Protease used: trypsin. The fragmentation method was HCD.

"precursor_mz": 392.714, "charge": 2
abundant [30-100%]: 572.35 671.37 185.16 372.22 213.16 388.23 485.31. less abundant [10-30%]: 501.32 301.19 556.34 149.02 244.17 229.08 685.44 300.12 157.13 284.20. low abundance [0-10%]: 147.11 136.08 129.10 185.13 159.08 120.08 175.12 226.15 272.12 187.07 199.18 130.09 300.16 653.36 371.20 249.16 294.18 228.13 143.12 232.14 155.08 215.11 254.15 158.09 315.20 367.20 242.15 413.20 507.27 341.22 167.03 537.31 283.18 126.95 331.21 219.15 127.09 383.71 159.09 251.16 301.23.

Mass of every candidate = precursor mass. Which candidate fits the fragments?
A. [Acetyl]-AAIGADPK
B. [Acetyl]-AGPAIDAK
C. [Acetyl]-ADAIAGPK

Pick C, [Acetyl]-ADAIAGPK. b and y ions matched in the spectrum: 3 for A, 2 for B and 10 for C.

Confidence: almost certain
Assigned peaks:
129.10	y1-18
130.09	y1-17
147.11	y1
226.15	y2-18
229.08	b2
242.15	int. IAG
244.17	y2
272.12	a3
283.18	y3-18
300.12	b3
300.16	int. DAI
301.19	y3
372.22	y4
383.71	precursor-18^2+
413.20	b4
485.31	y5
556.34	y6
653.36	y7-18
671.37	y7
Likely also present: VIAIGVGR, charge 2, m/z 392.76; its peaks: y1 175.12, b2 213.16, y2 232.14, b3 284.20, y3 331.21, y4 388.23, y5 501.32, y6 572.35, y7 685.44